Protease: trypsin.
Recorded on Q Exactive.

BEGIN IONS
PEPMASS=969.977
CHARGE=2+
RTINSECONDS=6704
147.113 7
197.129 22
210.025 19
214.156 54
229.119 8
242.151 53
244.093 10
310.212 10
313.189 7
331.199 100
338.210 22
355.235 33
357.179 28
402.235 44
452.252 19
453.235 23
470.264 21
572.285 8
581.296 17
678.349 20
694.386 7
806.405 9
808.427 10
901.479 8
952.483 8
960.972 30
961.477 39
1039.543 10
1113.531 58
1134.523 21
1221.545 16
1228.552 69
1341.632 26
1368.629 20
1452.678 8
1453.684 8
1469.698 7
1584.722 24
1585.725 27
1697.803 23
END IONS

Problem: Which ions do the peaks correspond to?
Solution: y1 +K = 147.11, y3 +PS = 331.20, y4 +A = 402.24, y6 +FE = 678.35, y7 +Q = 806.41, y10 +GSY = 1113.53, y11 +D = 1228.55, y12 +L = 1341.63, y13 +Q = 1469.70, y14 +D = 1584.72, y15 +L = 1697.80, b2 +QL = 242.15, b3 +L = 355.24, b4 +D = 470.26, y3-H2O = 313.19, y13-NH3 = 1452.68, b3-NH3 = 338.21, b4-H2O = 452.25, b4-NH3 = 453.24, b5-NH3 = 581.30, b6-NH3 = 694.39, b7-H2O = 808.43, b9-H2O = 952.48, a2 = 214.16, prec-H2O++ = 960.97, prec-NH3++ = 961.48, internal-LD = 229.12, internal-DQ = 244.09, internal-LDQ = 357.18, y13-NH3 isotope = 1453.68, y14 isotope = 1585.73

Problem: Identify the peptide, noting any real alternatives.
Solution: QLLDQLDGSYQFEAPSK [almost certain]

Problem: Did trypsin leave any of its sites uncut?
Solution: Missed sites: 0.

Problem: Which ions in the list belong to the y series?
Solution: y1, y3, y4, y6, y7, y10, y11, y12, y13, y14 and y15.